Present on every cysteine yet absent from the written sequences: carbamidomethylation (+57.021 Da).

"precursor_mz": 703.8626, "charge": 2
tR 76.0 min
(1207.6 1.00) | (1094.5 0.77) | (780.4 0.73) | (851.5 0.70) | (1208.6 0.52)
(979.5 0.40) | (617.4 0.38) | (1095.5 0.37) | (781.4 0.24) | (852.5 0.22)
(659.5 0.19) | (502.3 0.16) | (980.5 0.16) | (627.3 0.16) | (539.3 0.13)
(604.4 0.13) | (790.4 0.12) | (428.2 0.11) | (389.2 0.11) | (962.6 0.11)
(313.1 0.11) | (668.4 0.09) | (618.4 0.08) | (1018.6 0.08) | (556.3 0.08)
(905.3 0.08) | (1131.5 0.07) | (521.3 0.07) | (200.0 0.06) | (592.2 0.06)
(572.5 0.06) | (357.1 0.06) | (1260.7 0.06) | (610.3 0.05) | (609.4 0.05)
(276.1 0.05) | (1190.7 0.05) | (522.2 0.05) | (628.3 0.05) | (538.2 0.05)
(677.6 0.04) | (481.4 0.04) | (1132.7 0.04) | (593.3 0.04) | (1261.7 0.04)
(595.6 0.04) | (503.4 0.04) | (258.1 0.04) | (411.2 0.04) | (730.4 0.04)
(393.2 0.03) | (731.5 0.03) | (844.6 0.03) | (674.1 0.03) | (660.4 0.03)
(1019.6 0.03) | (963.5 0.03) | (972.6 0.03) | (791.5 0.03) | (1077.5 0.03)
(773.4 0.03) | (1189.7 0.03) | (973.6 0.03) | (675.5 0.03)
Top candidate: AQLDQAYDLLEK (high)
PTMs: none; Bonds covered: 11 of 11; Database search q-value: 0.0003; From protein: Cof-type HAD-IIB family hydrolase (mhp483, Q600H2); Residues: 156-167; Residues whose order the peaks leave open: none
Fragment annotation:
(1207.6 1.00) <y10> | (1094.5 0.77) <y9> | (780.4 0.73) <y6> | (851.5 0.70) <y7> | (1208.6 0.52) <y10 isotope>
(979.5 0.40) <y8> | (617.4 0.38) <y5> | (1095.5 0.37) <y9 isotope> | (781.4 0.24) <y6 isotope> | (852.5 0.22) <y7 isotope>
(659.5 0.19) <y11-18^2+> | (502.3 0.16) <y4> | (980.5 0.16) <y8 isotope> | (627.3 0.16) <b6> | (539.3 0.13) <b5-17>
(604.4 0.13) <y10^2+> | (790.4 0.12) <b7> | (428.2 0.11) <b4> | (389.2 0.11) <y3> | (962.6 0.11) <y8-17>
(313.1 0.11) <b3> | (668.4 0.09) <y11^2+> | (618.4 0.08) <y5 isotope> | (1018.6 0.08) <b9> | (556.3 0.08) <b5>
(905.3 0.08) <b8> | (1131.5 0.07) <b10> | (521.3 0.07) <none> | (200.0 0.06) <b2> | (592.2 0.06) <none>
(572.5 0.06) <none> | (357.1 0.06) <none> | (1260.7 0.06) <b11> | (610.3 0.05) <b6-17> | (609.4 0.05) <b6-18>
(276.1 0.05) <y2> | (1190.7 0.05) <none> | (522.2 0.05) <none> | (628.3 0.05) <b6 isotope> | (538.2 0.05) <b5-18>
(677.6 0.04) <none> | (481.4 0.04) <none> | (1132.7 0.04) <b10 isotope> | (593.3 0.04) <none> | (1261.7 0.04) <b11 isotope>
(595.6 0.04) <none> | (503.4 0.04) <y4 isotope> | (258.1 0.04) <y2-18> | (411.2 0.04) <b4-17> | (730.4 0.04) <none>
(393.2 0.03) <none> | (731.5 0.03) <none> | (844.6 0.03) <none> | (674.1 0.03) <none> | (660.4 0.03) <none>
(1019.6 0.03) <b9 isotope> | (963.5 0.03) <y8-17 isotope> | (972.6 0.03) <none> | (791.5 0.03) <b7 isotope> | (1077.5 0.03) <y9-17>
(773.4 0.03) <b7-17> | (1189.7 0.03) <none> | (973.6 0.03) <none> | (675.5 0.03) <none>

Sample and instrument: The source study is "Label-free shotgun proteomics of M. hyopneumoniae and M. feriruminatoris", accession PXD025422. Organisms in this study: Mesomycoplasma hyopneumoniae 232 and Mycoplasma feriruminatoris. Sample details: strain: 232; material: cells; medium: Hayflick medium without glucose with 0.5% sodium pyruvate; time: 48 h growth. Protein cleavage by trypsin. Note that the data were acquired on LTQ Orbitrap Velos with CID fragmentation. Fragment tolerance: 0.5 m/z.